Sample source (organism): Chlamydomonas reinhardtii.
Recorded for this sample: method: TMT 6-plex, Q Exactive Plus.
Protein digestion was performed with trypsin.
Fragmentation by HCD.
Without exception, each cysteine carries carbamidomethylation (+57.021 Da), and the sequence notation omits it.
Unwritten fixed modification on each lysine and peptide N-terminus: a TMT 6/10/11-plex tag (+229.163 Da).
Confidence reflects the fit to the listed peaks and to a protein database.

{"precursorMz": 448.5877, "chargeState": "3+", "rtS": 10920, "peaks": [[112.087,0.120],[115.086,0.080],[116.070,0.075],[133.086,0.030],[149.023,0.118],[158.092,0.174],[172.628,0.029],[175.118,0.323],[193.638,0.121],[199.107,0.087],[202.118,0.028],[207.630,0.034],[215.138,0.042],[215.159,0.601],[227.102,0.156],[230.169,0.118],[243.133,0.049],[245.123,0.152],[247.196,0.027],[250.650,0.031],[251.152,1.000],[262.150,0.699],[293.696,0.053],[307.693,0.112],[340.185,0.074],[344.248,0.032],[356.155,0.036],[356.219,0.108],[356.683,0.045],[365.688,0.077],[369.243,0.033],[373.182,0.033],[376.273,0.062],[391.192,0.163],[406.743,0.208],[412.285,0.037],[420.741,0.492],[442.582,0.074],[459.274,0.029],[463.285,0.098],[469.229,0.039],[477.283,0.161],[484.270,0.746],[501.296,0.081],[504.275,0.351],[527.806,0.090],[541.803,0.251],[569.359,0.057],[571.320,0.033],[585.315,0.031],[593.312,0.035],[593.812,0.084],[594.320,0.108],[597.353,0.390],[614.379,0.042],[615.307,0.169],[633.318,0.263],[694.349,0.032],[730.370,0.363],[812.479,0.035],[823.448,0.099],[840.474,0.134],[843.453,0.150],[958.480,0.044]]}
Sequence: RDLPELESR
P(correct): 0.99
Modifications: only the fixed ones; Molecular formula: C54[13C]4H99N16[15N]O19; Precursor mass error: +0.4 ppm; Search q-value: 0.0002; Measured neutral mass: 1342.741 Da; Residues whose order the peaks leave open: none
Ion assignments:
175.118 → y(1)
262.150 → y(2)
391.192 → y(3)
504.275 → y(4)
633.318 → y(5)
730.370 → y(6)
365.688 → y(6)++
843.453 → y(7)
958.480 → y(8)
193.638 → b(1)++
501.296 → b(2)
251.152 → b(2)++
614.379 → b(3)
307.693 → b(3)++
356.219 → b(4)++
840.474 → b(5)
420.741 → b(5)++
477.283 → b(6)++
541.803 → b(7)++
585.315 → b(8)++
158.092 → y(1)-NH3
245.123 → y(2)-NH3
373.182 → y(3)-H2O
615.307 → y(5)-H2O
356.683 → y(6)-H2O++
484.270 → b(2)-NH3
597.353 → b(3)-NH3
823.448 → b(5)-NH3
812.479 → a(5)
442.582 → precursor-H2O+++
199.107 → int. PE-CO
215.138 → int. EL-CO
227.102 → int. PE
243.133 → int. EL
340.185 → int. LPE
469.229 → int. PELE
112.087 → imm. R-NH3
230.169 → whole tag